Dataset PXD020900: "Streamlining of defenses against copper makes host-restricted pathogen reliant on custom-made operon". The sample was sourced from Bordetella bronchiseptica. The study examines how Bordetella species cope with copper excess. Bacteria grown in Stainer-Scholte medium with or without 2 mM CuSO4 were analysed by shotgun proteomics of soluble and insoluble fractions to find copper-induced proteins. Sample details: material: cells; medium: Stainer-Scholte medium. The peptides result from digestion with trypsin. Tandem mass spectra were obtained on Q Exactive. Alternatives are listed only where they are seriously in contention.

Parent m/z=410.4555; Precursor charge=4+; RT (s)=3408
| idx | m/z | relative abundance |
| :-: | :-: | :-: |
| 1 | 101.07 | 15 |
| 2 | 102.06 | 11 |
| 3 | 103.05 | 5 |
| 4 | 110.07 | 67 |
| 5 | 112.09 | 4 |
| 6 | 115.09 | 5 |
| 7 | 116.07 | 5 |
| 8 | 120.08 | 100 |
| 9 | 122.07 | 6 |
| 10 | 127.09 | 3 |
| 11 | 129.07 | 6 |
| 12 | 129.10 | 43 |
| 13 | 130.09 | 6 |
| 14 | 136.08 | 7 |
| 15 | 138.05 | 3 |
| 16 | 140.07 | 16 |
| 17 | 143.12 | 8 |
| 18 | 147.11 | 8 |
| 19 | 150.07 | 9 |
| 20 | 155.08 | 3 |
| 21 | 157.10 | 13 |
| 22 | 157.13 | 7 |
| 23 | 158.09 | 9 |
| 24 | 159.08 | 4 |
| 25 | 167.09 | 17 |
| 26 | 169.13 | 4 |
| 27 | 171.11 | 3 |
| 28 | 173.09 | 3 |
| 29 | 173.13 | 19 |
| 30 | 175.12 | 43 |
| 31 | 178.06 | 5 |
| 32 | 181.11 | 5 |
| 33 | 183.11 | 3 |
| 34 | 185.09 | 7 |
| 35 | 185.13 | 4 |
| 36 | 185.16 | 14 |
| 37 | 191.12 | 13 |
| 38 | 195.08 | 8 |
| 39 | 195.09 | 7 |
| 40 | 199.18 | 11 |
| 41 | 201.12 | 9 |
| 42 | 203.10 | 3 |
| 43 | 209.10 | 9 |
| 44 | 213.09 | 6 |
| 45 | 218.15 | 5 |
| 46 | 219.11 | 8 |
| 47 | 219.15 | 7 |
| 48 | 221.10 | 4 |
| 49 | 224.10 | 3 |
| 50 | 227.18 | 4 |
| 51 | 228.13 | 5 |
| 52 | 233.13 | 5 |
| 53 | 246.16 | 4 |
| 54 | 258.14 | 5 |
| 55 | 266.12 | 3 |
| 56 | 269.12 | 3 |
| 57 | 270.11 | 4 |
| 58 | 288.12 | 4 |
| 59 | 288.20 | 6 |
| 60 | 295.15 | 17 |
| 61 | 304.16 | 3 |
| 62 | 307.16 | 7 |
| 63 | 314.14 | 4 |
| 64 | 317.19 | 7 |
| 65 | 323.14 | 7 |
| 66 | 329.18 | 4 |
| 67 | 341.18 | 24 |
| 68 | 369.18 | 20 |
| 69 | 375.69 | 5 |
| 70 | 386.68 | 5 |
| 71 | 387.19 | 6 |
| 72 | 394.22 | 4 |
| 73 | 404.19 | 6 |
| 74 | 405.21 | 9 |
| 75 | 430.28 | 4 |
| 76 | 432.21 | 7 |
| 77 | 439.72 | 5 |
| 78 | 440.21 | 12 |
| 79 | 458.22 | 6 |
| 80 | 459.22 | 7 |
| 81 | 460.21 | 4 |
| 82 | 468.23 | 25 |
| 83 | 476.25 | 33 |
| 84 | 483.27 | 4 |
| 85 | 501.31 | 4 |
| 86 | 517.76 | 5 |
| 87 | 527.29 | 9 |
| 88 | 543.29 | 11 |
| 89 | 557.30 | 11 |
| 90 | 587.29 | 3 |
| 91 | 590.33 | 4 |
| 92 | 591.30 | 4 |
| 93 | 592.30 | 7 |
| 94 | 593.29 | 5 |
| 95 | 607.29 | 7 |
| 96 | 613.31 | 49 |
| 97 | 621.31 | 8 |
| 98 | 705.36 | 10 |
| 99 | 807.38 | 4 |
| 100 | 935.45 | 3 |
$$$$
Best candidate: ETGVAFVGAGHHATER, probability 99%
Modifications: none | Molecular formula: C70H107N23O23 | Precursor mass error: +1.1 ppm | Explained intensity: 63% | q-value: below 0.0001 | Protein's organism: Bordetella bronchiseptica | Stretches of unproven order: E1-G3
Peak labels: 101.07 internal-GA-CO, 102.06 a1, 110.07 imm. H, 112.09 imm. R-NH3, 120.08 imm. F, 129.07 internal-GA, 129.10 internal-GV-CO, 143.12 internal-VA-CO, 155.08 internal-AT-H2O, 157.10 internal-GV, 158.09 y1-NH3, 159.08 internal-TG, 167.09 internal-GH-CO, 171.11 internal-VA, 173.09 internal-AT, 175.12 y1, 181.11 internal-HA-CO, 191.12 internal-AF-CO, 195.09 internal-GH, 203.10 a2, 209.10 internal-HA, 213.09 b2-H2O, 219.11 internal-AF, 228.13 internal-GVA, 266.12 internal-AGH, 270.11 b3-H2O, 288.12 b3, 304.16 y2, 307.16 y5++, 329.18 internal-TGVA, 369.18 b4-H2O, 375.69 y6++, 387.19 b4, 404.19 y7++, 405.21 y3, 439.72 y8++, 440.21 b5-H2O, 458.22 b5, 459.22 y4-NH3, 468.23 y9++, 476.25 y4, 517.76 y10++, 587.29 b6-H2O, 591.30 y11++, 613.31 y5, 807.38 y7, 935.45 y9